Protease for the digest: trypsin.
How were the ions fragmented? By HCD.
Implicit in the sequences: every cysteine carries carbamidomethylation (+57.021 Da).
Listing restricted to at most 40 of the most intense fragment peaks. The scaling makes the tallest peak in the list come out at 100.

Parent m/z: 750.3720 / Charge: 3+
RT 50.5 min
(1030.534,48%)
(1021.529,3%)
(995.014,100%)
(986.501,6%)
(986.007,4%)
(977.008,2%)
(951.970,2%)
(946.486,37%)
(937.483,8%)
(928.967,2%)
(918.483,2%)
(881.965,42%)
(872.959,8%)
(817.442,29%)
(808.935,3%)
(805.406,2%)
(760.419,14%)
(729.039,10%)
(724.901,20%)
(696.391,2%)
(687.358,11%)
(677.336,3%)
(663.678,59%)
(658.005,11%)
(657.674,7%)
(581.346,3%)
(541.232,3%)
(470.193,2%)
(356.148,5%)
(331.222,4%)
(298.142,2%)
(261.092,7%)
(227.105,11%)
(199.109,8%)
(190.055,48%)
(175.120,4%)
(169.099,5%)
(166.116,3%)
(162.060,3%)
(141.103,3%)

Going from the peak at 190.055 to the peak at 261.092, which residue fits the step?
Taking the difference yields 71.037, in agreement with alanine (A), residue mass 71.037.

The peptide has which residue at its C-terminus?
Arginine, i.e. R.

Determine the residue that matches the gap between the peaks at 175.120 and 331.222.
The gap amounts to 156.102; the matching residue is arginine (R) at residue mass 156.101.

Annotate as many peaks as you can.
175.120 y1 | 331.222 y2 | 166.116 y2 2+ | 581.346 y9 2+ | 696.391 y11 2+ | 724.901 y12 2+ | 760.419 y13 2+ | 817.442 y14 2+ | 881.965 y15 2+ | 946.486 y16 2+ | 995.014 y17 2+ | 663.678 y17 3+ | 1030.534 y18 2+ | 687.358 y18 3+ | 190.055 b1 | 261.092 b2 | 677.336 y5-NH3 | 805.406 y6-NH3 | 918.483 y7-NH3 | 808.935 y14-NH3 2+ | 872.959 y15-H2O 2+ | 937.483 y16-H2O 2+ | 986.007 y17-H2O 2+ | 986.501 y17-NH3 2+ | 1021.529 y18-H2O 2+ | 162.060 a1 | 729.039 precursor-CH4SO 3+ | 141.103 internal-AP-CO | 169.099 internal-AP | 199.109 internal-PE-CO | 227.105 internal-PE | 298.142 internal-APE | 356.148 internal-PEE | 470.193 internal-PEEN | 541.232 internal-PEENA

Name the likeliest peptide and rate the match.
1. (ac)-M(ox)APEENAGTELLLQSFERR (prob. 0.99)